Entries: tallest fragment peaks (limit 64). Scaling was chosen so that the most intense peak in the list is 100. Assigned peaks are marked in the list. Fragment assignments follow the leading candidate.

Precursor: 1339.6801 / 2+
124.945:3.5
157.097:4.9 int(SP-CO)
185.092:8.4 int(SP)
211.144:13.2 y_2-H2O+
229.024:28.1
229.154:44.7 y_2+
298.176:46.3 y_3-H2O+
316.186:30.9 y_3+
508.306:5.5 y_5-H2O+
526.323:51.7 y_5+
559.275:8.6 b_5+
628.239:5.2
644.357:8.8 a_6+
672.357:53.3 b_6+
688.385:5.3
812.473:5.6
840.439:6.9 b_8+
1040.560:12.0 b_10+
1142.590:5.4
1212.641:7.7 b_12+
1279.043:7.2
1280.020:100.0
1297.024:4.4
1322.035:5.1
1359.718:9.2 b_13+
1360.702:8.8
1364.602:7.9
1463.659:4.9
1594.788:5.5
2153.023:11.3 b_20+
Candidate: KSDVEIPATVTAFSFEDDTVPLSPL
Match confidence: very likely, 90%
Formula: C121H188N26O42; Theoretical neutral mass: 2677.3374 Da; Precursor error: +3.1 ppm; Matched intensity: 62%; Bond coverage: 9 of 24; From protein: Gamma-adducin (ADD3, Q9UEY8); Observed mass: 2677.346 Da; Residues the ladder does not order: K1-E5, P7-A8, T9-V10, T11-A12, S14-V20, P21-L22, P24-L25

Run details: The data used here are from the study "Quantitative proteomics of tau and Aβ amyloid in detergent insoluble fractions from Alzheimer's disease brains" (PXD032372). The sample was prepared from Homo sapiens. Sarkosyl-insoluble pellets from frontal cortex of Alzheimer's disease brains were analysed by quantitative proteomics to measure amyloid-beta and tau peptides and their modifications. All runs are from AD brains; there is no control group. Experimental condition: material: frontal cortex; clinical group: Alzheimer's disease. Proteolysis: Lys-N. Spectra were acquired by HCD fragmentation; the instrument was Orbitrap Eclipse.